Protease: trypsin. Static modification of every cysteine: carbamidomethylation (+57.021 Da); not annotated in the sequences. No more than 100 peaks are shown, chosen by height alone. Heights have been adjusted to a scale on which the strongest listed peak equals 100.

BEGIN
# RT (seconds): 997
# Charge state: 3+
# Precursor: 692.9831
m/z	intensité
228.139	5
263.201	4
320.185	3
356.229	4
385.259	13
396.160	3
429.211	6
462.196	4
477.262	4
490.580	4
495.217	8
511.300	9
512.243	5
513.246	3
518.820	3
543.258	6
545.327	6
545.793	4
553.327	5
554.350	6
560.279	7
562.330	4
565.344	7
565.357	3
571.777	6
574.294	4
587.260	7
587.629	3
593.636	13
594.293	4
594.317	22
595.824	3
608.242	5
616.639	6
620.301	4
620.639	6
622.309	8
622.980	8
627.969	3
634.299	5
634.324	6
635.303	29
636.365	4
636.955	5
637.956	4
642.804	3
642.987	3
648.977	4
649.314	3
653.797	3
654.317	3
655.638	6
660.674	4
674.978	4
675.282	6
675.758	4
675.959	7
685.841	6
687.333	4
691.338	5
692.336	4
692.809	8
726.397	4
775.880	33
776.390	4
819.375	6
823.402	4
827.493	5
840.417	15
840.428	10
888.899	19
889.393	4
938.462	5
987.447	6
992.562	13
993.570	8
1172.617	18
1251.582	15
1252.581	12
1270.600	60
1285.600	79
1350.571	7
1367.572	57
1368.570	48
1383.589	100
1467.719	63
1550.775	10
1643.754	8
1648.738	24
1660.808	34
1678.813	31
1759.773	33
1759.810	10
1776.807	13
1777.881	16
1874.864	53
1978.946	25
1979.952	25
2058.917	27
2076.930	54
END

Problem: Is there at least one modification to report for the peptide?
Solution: Yes. Reportable: phosphorylation on T5.

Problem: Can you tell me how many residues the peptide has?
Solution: Number of residues: 18.

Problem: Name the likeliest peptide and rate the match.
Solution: NSVQT(ph)PVENSTNSQHQVK, high, 98%

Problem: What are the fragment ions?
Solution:
m/z 320.185: y5 2+
m/z 356.229: y3-H2O
m/z 429.211: b4
m/z 511.300: y4
m/z 512.243: b5-H3PO4
m/z 513.246: b5-H3PO4 isotope
m/z 571.777: y10 2+
m/z 685.841: y12 2+
m/z 726.397: y6
m/z 775.880: y14-H3PO4 2+
m/z 823.402: y7-NH3
m/z 840.428: y7
m/z 888.899: y15 2+
m/z 889.393: y15 2+ isotope
m/z 1467.719: y13
m/z 1550.775: y14-H3PO4
m/z 1648.738: y14
m/z 1678.813: y15-H3PO4
m/z 1759.773: y15-NH3
m/z 1776.807: y15
m/z 1777.881: y16-H3PO4
m/z 2076.930: parent

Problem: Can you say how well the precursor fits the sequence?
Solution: The m/z calculates to 692.9831, so the error is +0.1 ppm.

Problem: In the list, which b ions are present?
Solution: b4.

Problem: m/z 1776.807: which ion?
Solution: m/z 1776.807 is due to y15, that is, the last 15 residues (QTPVENSTNSQHQVK), charge 1+.

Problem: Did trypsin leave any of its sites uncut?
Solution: No missed sites.